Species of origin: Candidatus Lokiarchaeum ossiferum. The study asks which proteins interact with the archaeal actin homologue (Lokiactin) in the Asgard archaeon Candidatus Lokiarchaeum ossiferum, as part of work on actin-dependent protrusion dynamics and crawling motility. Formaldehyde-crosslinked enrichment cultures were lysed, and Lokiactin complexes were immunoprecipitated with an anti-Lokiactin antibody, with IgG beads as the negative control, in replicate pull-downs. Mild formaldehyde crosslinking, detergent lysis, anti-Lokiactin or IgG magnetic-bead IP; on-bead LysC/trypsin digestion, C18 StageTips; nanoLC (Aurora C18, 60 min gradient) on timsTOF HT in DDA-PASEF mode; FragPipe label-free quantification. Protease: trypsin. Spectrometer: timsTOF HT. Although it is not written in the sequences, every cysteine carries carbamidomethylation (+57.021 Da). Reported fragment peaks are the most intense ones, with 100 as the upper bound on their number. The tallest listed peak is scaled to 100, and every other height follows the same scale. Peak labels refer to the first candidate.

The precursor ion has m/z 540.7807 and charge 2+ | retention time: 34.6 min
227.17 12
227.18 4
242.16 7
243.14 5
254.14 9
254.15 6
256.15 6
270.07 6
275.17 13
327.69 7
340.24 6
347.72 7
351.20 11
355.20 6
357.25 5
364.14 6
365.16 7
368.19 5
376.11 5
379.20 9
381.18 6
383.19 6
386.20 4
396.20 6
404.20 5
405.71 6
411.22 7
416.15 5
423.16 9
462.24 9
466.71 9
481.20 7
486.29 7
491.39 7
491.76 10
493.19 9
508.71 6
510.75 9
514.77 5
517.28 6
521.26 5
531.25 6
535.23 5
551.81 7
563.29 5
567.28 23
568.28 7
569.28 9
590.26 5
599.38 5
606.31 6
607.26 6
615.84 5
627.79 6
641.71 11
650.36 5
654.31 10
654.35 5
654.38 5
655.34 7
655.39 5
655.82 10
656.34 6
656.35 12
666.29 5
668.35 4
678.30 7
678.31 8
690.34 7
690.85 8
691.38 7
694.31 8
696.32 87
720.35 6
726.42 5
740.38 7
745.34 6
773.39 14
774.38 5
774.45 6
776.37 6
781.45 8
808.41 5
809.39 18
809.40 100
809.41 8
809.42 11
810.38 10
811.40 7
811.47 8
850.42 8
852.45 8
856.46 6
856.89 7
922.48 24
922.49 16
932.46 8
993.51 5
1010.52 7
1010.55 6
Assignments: 254.15 -> b3-H2O; 275.17 -> y3; 386.20 -> y4-H2O; 396.20 -> y7-H2O^2; 567.28 -> y5; 678.31 -> y6-H2O; 696.32 -> y6; 809.40 -> y7; 922.49 -> y8
Best match: ASLLEYEAGK
Assignment confidence: 0.99
PTMs: none
Molecular formula: C48H77N11O17
Mass error: -2.8 ppm
Intensity explained: 29%
Protein: Tetratricopeptide repeat protein (NEF87_004616, A0ABY6I0I9)
Protein's organism: Candidatus Lokiarchaeum